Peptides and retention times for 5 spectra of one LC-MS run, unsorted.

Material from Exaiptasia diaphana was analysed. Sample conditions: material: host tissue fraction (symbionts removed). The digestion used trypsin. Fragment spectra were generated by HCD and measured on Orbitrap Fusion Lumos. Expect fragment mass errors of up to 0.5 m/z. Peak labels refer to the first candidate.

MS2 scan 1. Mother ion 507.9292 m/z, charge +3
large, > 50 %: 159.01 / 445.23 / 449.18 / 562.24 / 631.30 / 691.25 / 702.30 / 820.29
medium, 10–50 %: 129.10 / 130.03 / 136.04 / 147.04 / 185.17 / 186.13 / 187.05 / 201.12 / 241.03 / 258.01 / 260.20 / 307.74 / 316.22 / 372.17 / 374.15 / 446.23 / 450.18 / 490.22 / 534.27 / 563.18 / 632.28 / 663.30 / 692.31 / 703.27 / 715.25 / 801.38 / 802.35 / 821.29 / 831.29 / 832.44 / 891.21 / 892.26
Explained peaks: y1 +K (147.04); y2 +L (260.20); y3 +N (374.15); y4 +A (445.23); y5 +W (631.30); y5 2+ (316.22); y6 +A (702.30); y7 +E (831.29); b3 +RYE (449.18); b4 +L (562.24); b5 +E (691.25); b6 +E (820.29); b7 +A (891.21); a4 (534.27); a5 (663.30); a1 or y1-H2O (129.10); Imm-Y (136.04); Imm-W (159.01); b3 isotope (450.18); b4 isotope (563.18); y5 isotope (632.28); b5 isotope (692.31); y6 isotope (703.27); b6 isotope (821.29); y7 isotope (832.44); b7 isotope (892.26)
Likeliest peptide: RYELEEAWANLK - 0.99
Eluted at 63.5 min

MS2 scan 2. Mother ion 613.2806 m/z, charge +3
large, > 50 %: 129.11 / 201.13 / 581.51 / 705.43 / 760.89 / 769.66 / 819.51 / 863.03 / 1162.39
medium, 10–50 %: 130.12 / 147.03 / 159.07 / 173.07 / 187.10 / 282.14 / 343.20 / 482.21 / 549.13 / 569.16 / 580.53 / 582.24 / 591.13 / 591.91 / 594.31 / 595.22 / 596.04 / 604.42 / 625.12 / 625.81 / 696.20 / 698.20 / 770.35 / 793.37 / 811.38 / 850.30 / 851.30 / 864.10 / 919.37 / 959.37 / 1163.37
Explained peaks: y1 +K (147.03); y5 (696.20); y6 +P (793.37); y7 +G (850.30); y10 +PSQ (1162.39); y10 2+ (581.51); y11 2+ +S (625.12); y12 2+ +C(+57.02) (705.43); y13 2+ +E (769.66); y14 2+ +V (819.51); y15 2+ +S (863.03); b2 +LS (201.13); y1-H2O (129.11); b3-H2O (282.14); a2 (173.07); y7 isotope (851.30); y10 isotope (1163.37)
Likeliest peptide: LSVEC(+57.02)SPSQGPC(+57.02)C(+57.02)TKK - 0.99
Eluted at 27.7 min

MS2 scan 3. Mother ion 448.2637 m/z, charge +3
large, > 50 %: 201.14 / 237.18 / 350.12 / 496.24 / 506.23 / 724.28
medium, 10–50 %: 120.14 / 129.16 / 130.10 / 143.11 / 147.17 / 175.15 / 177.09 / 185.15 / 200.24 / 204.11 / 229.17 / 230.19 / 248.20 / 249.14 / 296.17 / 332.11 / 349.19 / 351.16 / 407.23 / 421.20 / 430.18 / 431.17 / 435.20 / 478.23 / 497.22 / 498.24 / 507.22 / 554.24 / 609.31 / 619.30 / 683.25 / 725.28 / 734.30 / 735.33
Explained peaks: y1 +K (147.17); y2 +T (248.20); y3 +T (349.19); y3 2+ (175.15); y4 +F (496.24); y5 +I (609.31); y6 +D (724.28); y10 2+ (554.24); b2 +VH (237.18); b3 +L (350.12); b5 +VG (506.23); b6 +I (619.30); b7 +D (734.30); a4 (421.20); b3-H2O or y3-NH3 (332.11); Imm-F (120.14); b3 isotope (351.16); b5 isotope (507.22); y6 isotope (725.28); b7 isotope (735.33)
Likeliest peptide: VHLVGIDIFTTK - 0.99
Eluted at 68.1 min

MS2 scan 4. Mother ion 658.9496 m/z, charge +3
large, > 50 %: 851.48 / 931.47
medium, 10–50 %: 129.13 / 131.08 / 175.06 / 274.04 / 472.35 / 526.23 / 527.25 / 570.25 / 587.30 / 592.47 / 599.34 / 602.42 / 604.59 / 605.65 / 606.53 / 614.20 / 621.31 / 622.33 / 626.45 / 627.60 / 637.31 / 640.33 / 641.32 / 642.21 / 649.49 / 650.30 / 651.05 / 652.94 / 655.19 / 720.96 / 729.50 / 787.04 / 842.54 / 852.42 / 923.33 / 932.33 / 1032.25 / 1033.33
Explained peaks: y1 +R (175.06); y4 +SYT (526.23); y5 +E (655.19); y7 2+ +C(+57.02)K (472.35); y9 2+ +DD (587.30); y11 2+ +QR (729.50); y12 2+ +D (787.04); y13 2+ +E (851.48); y14 2+ +C(+57.02) (931.47); y14 3+ (621.31); b2 +LC(+57.02) (274.04); b8 (1032.25); y5-H2O (637.31)
Likeliest peptide: LC(+57.02)EDQRDDC(+57.02)KESYTR - 0.99
Eluted at 20.6 min

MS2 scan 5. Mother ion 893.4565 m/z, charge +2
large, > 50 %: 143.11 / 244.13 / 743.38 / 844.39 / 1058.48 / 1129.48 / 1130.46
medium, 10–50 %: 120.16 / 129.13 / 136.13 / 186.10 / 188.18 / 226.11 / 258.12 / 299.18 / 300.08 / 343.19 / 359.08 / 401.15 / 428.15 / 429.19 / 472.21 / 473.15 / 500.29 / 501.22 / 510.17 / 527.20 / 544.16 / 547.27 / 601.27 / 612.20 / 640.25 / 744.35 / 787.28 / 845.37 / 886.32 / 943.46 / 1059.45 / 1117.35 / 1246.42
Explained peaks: y2 +PK (244.13); y3 +V (343.19); y5 +GF (547.27); y7 +PV (743.38); y8 +T (844.39); y9 +V (943.46); y10 +D (1058.48); y11 +A (1129.48); b2 +AN (186.10); b3 +N (300.08); b5 +ED (544.16); y1-H2O (129.13); y2-H2O (226.11); b5-NH3 (527.20); b6-NH3 (640.25); a4 (401.15); y4-H2O or y9 2+ (472.21); Imm-F (120.16); y7 isotope (744.35); y8 isotope (845.37); y10 isotope (1059.45); y11 isotope (1130.46)
Likeliest peptide: ANNEDIADVTPVGFVPK - 0.99
Eluted at 68.7 min